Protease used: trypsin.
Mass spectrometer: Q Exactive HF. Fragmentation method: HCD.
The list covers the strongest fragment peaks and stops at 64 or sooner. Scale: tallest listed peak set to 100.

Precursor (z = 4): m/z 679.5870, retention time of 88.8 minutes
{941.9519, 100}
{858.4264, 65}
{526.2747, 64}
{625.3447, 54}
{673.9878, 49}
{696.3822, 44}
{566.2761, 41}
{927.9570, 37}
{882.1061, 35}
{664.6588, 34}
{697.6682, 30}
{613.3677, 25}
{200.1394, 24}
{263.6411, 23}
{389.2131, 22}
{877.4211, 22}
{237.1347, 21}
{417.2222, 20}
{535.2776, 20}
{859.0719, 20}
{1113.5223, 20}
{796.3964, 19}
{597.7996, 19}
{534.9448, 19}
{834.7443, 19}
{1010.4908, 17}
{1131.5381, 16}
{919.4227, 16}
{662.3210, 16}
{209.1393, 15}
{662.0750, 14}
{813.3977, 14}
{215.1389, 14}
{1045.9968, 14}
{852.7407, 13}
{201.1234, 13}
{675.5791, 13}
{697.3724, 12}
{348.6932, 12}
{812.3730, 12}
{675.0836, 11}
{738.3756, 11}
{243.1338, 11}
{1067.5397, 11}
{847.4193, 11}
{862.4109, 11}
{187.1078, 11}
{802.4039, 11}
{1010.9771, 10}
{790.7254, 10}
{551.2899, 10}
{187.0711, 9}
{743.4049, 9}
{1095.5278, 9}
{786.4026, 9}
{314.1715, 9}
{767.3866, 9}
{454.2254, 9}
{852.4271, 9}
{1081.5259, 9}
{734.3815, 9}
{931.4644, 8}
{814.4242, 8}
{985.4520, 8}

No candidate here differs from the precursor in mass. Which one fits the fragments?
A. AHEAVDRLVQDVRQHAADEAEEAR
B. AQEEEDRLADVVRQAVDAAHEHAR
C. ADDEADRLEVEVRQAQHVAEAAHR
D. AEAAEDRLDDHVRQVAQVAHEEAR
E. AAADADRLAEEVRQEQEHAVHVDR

Final answer: E, AAADADRLAEEVRQEQEHAVHVDR.

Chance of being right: 99%
Matched peaks: 187.07 = internal AD | 209.14 = internal VH-CO | 237.13 = internal VH | 263.64 = y4++ | 314.17 = internal LAE | 348.69 = y6++ | 389.21 = y3 | 417.22 = y7++ | 526.27 = y4 | 534.94 = y13+++ | 535.28 = y13+++ iso1 | 597.80 = b12-H2O++ | 625.34 = y5 | 673.99 = b18+++ | 675.08 = precursor-H2O++++ | 696.38 = y6 | 697.67 = b19+++ | 734.38 = y18+++ | 796.40 = y20+++ | 813.40 = b15++ | 834.74 = y21+++ | 858.43 = y22+++ | 877.42 = b16++ | 882.11 = y23+++ | 941.95 = b17++ | 1010.49 = b18++ | 1046.00 = b19++ | 1095.53 = b20++ | 1113.52 = b11